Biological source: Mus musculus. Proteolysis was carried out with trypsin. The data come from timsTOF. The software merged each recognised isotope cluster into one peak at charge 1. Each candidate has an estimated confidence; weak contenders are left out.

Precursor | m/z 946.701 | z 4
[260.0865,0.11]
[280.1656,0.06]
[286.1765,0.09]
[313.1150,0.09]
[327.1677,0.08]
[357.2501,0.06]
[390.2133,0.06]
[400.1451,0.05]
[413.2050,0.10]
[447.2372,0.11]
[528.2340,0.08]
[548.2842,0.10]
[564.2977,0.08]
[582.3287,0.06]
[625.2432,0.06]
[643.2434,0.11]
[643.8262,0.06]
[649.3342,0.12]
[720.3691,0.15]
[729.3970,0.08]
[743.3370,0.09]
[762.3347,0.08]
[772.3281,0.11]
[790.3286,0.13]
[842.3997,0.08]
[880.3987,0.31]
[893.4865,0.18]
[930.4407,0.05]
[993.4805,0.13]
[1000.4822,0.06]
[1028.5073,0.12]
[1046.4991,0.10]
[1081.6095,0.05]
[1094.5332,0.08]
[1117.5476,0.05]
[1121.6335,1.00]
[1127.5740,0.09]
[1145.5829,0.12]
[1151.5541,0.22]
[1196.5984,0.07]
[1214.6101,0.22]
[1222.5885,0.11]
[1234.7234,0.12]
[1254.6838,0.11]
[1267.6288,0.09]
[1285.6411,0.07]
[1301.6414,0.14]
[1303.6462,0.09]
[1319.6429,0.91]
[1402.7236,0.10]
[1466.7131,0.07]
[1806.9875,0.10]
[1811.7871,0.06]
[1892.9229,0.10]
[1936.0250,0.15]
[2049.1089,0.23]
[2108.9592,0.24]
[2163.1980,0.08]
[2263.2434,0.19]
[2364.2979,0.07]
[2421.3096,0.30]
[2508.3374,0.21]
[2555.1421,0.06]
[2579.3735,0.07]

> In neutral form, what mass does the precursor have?
Subtract 1.00728 from the m/z and multiply the result by 4: 3782.775 Da.

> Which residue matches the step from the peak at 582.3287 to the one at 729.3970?
Observed difference: 147.0683. Matching residue: phenylalanine (F). Residue mass: 147.0684.

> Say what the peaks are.
286.1765 b3+
327.1677 int PAGT
390.2133 y3+
413.2050 int PTVD
447.2372 y4+
528.2340 int PTVDD
548.2842 y5+
582.3287 b6+
649.3342 y6+
720.3691 y7+
729.3970 b7+
880.3987 y8+
993.4805 y9+
1028.5073 b10-H2O+
1094.5332 y10+
1127.5740 b11-H2O+
1145.5829 b11+
1151.5541 y11+
1214.6101 b12-H2O+
1222.5885 y12+
1285.6411 b13-H2O+
1301.6414 y13-H2O+
1303.6462 b13+
1319.6429 y13+
1402.7236 b14+
1466.7131 y14+
1811.7871 y17+
2108.9592 y20+

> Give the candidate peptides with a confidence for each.
* LATPAQFSETVSAVC(cam)LPTVDDDFPAGTLC(cam)ATTGWGK (99%)

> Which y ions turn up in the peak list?
y3, y4, y5, y6, y7, y8, y9, y10, y11, y12, y13, y14, y17 and y20.